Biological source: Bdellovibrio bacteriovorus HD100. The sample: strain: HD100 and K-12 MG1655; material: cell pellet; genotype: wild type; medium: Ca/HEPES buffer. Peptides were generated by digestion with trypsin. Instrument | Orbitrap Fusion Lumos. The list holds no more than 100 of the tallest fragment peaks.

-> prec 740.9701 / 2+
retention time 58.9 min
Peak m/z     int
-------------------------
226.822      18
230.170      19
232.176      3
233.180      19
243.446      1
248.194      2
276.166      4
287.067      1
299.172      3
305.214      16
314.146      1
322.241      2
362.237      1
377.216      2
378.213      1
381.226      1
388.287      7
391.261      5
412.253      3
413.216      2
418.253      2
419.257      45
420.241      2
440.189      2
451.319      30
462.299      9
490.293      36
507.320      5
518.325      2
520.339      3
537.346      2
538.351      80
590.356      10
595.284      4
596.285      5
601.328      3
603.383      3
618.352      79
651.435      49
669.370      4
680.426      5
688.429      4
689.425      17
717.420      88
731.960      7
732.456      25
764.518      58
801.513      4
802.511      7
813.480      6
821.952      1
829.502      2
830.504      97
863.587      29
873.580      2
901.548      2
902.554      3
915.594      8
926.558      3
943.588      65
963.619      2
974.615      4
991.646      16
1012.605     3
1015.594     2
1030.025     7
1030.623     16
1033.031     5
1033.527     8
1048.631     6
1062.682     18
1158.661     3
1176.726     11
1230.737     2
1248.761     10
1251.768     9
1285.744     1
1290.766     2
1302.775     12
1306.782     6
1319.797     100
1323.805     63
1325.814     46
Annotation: 451.32 [y1]; 538.35 [y2]; 651.44 [y3]; 764.52 [y4]; 863.59 [y5]; 991.65 [y6]; 1062.68 [y7]; 419.26 [b1]; 490.29 [b2]; 618.35 [b3]; 717.42 [b4]; 830.50 [b5]; 943.59 [b6]; 1030.62 [b7]; 520.34 [y2-H2O]; 974.62 [y6-NH3]; 601.33 [b3-NH3]; 813.48 [b5-NH3]; 926.56 [b6-NH3]; 1012.61 [b7-H2O]; 391.26 [a1]; 462.30 [a2]; 590.36 [a3]; 689.43 [a4]; 802.51 [a5]; 915.59 [a6]; 731.96 [precursor-H2O^2]; 732.46 [precursor-NH3^2]; 299.17 [AQV internal]; 412.25 [AQVL internal]; 305.21 [tag ion]
Peptide call: (+304.21)-NAQVLISK(+304.21) - firm
Chemical formula: C54[13C]14H119N13[15N]4O18
Monoisotopic mass: 1479.9270 Da
Explained intensity: 66%
Backbone bonds with an ion: 7 of 7
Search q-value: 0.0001
Protein match: Porin (Bd0425, Q6MQN6)
Residues: 61-68
Taxon: Bdellovibrio bacteriovorus
Looks chimeric with: (+304.21)-GGVGIITQK(+304.21) (2+), giving 518.33 [b3]; 680.43 [y3]; 688.43 [b5]; 801.51 [b6]; 963.62 [y6]